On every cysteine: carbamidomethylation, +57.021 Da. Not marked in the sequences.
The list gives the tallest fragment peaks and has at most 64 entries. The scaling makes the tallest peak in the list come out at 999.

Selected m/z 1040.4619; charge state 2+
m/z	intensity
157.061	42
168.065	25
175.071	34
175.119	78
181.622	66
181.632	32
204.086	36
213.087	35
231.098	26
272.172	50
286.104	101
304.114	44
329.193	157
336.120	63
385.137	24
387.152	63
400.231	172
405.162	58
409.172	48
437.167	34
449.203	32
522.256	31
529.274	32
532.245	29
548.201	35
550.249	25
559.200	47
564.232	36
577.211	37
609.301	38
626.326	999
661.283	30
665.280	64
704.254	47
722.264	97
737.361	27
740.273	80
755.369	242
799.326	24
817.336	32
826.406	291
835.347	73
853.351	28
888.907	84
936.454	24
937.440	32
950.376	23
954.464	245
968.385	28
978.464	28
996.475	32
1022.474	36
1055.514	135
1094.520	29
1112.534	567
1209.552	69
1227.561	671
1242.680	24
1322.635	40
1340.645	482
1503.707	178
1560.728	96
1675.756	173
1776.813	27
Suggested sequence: SSETN[Deamidated]GYLDGTQAEPEAGPR (firm, 99%)
Mods: deamidation on N5
Error: +3.1 ppm
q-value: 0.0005
Protein match: Amino acid transporter (I79_003849, G3H125)
Stretches of unproven order: none
Fragment ions:
m/z 157.061: b2-H2O
m/z 175.071: b2
m/z 175.119: y1
m/z 213.087: internal ET-H2O
m/z 231.098: internal ET
m/z 272.172: y2
m/z 286.104: b3-H2O
m/z 304.114: b3
m/z 329.193: y3
m/z 336.120: internal N[Deamidated]GY
m/z 387.152: b4-H2O
m/z 400.231: y4
m/z 405.162: b4
m/z 437.167: internal TN[Deamidated]GY
m/z 449.203: internal N[Deamidated]GYL
m/z 529.274: y5
m/z 559.200: b6-H2O
m/z 577.211: b6
m/z 609.301: y6-NH3
m/z 626.326: y6
m/z 722.264: b7-H2O
m/z 737.361: y7-H2O
m/z 740.273: b7
m/z 755.369: y7
m/z 826.406: y8
m/z 835.347: b8-H2O
m/z 853.351: b8
m/z 888.907: y17++
m/z 936.454: y9-H2O
m/z 937.440: y9-NH3
m/z 950.376: b9-H2O
m/z 954.464: y9
m/z 968.385: b9
m/z 1055.514: y10
m/z 1094.520: y11-H2O
m/z 1112.534: y11
m/z 1209.552: y12-H2O
m/z 1227.561: y12
m/z 1322.635: y13-H2O
m/z 1340.645: y13
m/z 1503.707: y14
m/z 1560.728: y15
m/z 1675.756: y16
m/z 1776.813: y17

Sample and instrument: Biological source: Cricetulus griseus. Conditions of this sample: strain: CHO-K1GS (non-antibody producing); material: cell pellet; medium: CD FortiCHO with 4 mM L-glutamine; treatment: cycloheximide before harvest; dose: 100 µg/ml for 5 min; time: 96 h (exponential phase). Digestion protease: trypsin. Acquisition: HCD on Orbitrap Eclipse.